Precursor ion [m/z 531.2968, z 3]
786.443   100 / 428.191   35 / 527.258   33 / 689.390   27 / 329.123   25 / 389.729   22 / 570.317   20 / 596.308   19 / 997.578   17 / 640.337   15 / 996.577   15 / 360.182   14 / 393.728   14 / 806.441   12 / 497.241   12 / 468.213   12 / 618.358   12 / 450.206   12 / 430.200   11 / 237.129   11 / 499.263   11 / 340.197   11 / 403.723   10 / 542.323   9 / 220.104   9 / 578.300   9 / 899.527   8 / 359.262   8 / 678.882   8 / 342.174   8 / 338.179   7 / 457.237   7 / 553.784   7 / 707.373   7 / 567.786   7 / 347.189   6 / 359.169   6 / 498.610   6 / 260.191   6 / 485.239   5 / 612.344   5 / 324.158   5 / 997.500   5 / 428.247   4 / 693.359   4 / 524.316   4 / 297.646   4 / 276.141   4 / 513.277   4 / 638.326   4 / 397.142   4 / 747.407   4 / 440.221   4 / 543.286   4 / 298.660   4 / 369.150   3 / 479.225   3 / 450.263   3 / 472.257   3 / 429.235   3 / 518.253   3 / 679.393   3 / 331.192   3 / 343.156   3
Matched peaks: [(237.129, "b2"), (260.191, "y2"), (298.660, "b6(2+)"), (324.158, "b3"), (329.123, "internal-PAC[Carbamidomethyl]"), (338.179, "b7-H2O(2+)"), (347.189, "b7(2+)"), (359.169, "internal-C[Carbamidomethyl]VV"), (359.262, "y3"), (360.182, "internal-SSGK"), (369.150, "internal-HSSG"), (393.728, "y7(2+)"), (403.723, "b8(2+)"), (428.191, "internal-PAC[Carbamidomethyl]V"), (440.221, "a5"), (450.206, "b5-H2O"), (450.263, "y8(2+)"), (468.213, "b5"), (527.258, "internal-PAC[Carbamidomethyl]VV"), (567.786, "b11(2+)"), (578.300, "b6-H2O"), (596.308, "b6"), (618.358, "y5"), (638.326, "internal-PIPAC[Carbamidomethyl]V"), (640.337, "internal-PAC[Carbamidomethyl]VVL"), (689.390, "y6"), (693.359, "b7"), (786.443, "y7"), (806.441, "b8"), (899.527, "y8"), (996.577, "y9"), (997.578, "y9+i")]
Best candidate: VHSSGKPIPAC[Carbamidomethyl]VVLK
Confidence in the match: 0.99
Competing matches: nothing close
PTMs: carbamidomethylation on C11
Molecular formula: C71H122N20O19S
Monoisotopic mass: 1590.8916 Da
Error: -14.4 ppm
Intensity explained: 68%
Cleavages seen: 11 of 14
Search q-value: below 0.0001
Measured neutral mass: 1590.869 Da

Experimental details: Conditions of this sample: organism: Macaca fascicularis; material: sperm. enzyme=trypsin. MS used: timsTOF Pro.